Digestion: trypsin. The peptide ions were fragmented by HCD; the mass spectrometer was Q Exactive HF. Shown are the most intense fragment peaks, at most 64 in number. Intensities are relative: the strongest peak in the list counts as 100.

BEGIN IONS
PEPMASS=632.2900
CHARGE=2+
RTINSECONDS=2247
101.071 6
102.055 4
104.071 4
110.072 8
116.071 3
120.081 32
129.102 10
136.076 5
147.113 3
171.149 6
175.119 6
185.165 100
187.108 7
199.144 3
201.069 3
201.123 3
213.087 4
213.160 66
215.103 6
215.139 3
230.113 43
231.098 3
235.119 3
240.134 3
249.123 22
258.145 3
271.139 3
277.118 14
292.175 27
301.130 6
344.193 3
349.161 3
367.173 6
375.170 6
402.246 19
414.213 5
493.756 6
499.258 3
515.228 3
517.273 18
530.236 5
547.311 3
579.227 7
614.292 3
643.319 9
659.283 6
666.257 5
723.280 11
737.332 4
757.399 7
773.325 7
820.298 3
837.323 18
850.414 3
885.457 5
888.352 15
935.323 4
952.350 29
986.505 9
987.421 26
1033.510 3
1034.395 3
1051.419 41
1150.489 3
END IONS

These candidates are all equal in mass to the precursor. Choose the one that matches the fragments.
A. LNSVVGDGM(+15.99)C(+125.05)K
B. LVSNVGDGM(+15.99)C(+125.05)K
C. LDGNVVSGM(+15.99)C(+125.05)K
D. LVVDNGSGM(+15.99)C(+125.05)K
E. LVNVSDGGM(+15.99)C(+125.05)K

LVVDNGSGM(+15.99)C(+125.05)K, listed as D.

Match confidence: 99%
Ion assignments: y1 = 147.11 | y2 = 375.17 | y4 = 579.23 | y5 = 666.26 | y6 = 723.28 | y7 = 837.32 | y8 = 952.35 | y9 = 1051.42 | y10 = 1150.49 | b2 = 213.16 | y1-H2O = 129.10 | y4-CH4SO = 515.23 | y6-CH4SO = 659.28 | y7-CH4SO = 773.33 | y7-NH3 = 820.30 | y8-CH4SO = 888.35 | y8-NH3 = 935.32 | y9-CH4SO = 987.42 | y9-NH3 = 1034.40 | a2 = 185.17 | internal VV-CO = 171.15 | internal VD-CO = 187.11 | internal VV = 199.14 | internal VD = 215.10